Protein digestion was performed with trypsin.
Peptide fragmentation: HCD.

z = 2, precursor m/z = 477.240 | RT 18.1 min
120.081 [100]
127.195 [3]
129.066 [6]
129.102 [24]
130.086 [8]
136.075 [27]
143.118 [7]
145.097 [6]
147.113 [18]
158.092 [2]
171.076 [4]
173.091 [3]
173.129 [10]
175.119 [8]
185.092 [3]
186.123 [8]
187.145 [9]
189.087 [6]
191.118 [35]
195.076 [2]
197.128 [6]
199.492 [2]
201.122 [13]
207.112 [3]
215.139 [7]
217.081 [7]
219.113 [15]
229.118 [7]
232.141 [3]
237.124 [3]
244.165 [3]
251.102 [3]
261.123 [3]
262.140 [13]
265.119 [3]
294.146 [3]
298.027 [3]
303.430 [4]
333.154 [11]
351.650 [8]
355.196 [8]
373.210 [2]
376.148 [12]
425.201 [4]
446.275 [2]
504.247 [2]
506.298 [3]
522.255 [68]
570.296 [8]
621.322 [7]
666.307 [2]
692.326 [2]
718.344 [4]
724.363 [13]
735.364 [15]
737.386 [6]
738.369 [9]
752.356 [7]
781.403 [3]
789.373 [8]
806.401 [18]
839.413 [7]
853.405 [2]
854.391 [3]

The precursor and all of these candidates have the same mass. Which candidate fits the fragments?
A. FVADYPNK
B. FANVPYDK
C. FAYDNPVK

FANVPYDK, labeled B.

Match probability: 99%
Peak identities:
* 120.081 = immonium F
* 129.102 = y1-H2O
* 130.086 = y1-NH3
* 136.075 = immonium Y
* 147.113 = y1
* 191.118 = a2
* 197.128 = internal-VP
* 219.113 = b2
* 261.123 = internal-PY
* 262.140 = y2
* 333.154 = b3
* 376.148 = internal-PYD
* 425.201 = y3
* 504.247 = y4-H2O
* 522.255 = y4
* 621.322 = y5
* 718.344 = y6-NH3
* 735.364 = y6
* 789.373 = y7-NH3
* 806.401 = y7